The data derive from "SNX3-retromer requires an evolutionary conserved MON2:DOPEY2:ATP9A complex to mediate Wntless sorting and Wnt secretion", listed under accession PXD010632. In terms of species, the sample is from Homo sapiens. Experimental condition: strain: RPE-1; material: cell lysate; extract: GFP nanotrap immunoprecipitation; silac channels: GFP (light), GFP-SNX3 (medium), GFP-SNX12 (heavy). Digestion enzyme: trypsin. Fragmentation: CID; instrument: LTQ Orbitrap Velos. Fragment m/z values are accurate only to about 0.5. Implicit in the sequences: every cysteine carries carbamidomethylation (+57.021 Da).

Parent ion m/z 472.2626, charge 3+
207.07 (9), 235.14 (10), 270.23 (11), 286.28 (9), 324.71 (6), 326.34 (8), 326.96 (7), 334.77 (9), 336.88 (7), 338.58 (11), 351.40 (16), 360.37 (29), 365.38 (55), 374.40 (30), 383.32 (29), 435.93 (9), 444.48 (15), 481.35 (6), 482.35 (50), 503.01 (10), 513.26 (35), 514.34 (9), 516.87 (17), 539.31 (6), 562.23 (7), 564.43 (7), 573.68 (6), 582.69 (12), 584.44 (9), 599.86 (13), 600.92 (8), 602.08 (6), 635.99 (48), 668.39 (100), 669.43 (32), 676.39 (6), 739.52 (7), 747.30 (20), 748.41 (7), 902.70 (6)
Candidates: unassigned
Neutral mass: 1413.766 Da